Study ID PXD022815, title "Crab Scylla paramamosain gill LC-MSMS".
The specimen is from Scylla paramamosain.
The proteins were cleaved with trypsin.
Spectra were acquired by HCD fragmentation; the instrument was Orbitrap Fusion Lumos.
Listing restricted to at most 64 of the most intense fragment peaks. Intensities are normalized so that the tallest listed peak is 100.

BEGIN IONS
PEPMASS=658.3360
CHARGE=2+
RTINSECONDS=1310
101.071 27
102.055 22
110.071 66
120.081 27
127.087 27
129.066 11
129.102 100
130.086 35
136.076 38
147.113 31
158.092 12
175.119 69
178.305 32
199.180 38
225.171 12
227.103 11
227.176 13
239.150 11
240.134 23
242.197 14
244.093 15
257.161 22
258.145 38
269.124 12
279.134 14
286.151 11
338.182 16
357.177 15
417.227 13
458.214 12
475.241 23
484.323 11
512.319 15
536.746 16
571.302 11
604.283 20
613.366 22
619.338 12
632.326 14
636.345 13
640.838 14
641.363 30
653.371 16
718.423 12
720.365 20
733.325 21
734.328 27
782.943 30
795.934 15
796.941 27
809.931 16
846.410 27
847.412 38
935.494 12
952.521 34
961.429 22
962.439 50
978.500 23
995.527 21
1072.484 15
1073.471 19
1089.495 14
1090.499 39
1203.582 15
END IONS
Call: ILQDIEEHYR [very high, 99%]
Calculated monoisotopic mass: 1314.6568 Da
Error: +0.5 ppm
Explained intensity: 30%
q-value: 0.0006
Precursor neutral mass: 1314.657 Da
Order taken from the database: none
Assignments: 175.119 = y1 +R, 338.182 = y2 +Y, 475.241 = y3 +H, 604.283 = y4 +E, 733.325 = y5 +E, 846.410 = y6 +I, 961.429 = y7 +D, 1089.495 = y8 +Q, 227.176 = b2 +IL, 158.092 = y1-NH3, 458.214 = y3-NH3, 199.180 = a2, 357.177 = internal LQD, 101.071 = immonium Q, 102.055 = immonium E, 110.071 = immonium H, 136.076 = immonium Y